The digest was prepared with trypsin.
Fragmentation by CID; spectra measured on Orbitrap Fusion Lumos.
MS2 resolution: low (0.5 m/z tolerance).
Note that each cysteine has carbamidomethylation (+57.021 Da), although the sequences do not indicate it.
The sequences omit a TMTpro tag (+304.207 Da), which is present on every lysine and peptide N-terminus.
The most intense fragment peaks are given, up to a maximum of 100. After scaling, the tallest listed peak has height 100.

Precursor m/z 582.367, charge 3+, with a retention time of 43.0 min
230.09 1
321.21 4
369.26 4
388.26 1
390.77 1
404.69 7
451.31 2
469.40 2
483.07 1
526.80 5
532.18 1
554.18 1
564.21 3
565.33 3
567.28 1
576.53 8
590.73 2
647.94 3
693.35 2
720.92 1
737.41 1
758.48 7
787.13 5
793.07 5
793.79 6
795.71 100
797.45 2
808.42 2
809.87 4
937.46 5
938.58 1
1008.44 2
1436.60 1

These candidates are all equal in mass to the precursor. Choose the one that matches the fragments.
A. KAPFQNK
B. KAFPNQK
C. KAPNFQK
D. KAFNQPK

Choose A, KAPFQNK. Matched b and y ions by option: 13 for A, 11 for B, 9 for C and 9 for D.

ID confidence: almost certain
Interpreted peaks:
ion	m/z
precursor-H2O(3+)	576.53
b2(2+)	404.69
b4(2+)	526.80
y5	937.46
b1(2+)	369.26
y2	565.33
b6(2+)	647.94
y1	451.31
y3	693.35
y6	1008.44
b1	737.41
y5 13C	938.58